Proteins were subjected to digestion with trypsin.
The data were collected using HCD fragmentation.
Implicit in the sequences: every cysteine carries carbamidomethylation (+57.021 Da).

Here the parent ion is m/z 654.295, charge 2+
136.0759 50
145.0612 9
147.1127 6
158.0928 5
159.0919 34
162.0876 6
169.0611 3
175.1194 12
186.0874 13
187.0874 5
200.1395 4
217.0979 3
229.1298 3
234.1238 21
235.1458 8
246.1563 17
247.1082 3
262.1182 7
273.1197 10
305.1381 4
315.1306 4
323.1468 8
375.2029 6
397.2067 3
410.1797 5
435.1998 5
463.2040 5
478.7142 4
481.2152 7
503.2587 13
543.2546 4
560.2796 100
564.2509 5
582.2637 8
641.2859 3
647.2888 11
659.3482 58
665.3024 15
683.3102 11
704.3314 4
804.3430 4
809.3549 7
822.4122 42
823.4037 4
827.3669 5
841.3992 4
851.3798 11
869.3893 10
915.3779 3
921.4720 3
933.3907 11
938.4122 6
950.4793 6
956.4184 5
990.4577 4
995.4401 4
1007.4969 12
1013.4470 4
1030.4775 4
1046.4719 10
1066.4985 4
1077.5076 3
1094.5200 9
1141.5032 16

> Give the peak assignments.
136.0759 immonium Y | 147.1127 y1 | 234.1238 a2 | 262.1182 b2 | 375.2029 b3 | 397.2067 y3 | 641.2859 y5 | 804.3430 y6 | 915.3779 y7-H2O | 933.3907 y7 | 1046.4719 y8

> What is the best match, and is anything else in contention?
1. NFIEYDESYK (very strong, 99%)
Probably mixed in: NAHSATTWSGQYVGGAEAR, 3+, precursor 654.97. Ions: 175.1194 y1 | 186.0874 b2 | 246.1563 y2 | 323.1468 b3 | 410.1797 b4 | 481.2152 b5 | 503.2587 y5 | 560.2796 y6 | 582.2637 b6 | 659.3482 y7 | 683.3102 b7 | 822.4122 y8 | 869.3893 b8 | 956.4184 b9 | 1007.4969 y10 | 1013.4470 b10 | 1094.5200 y11 | 1141.5032 b11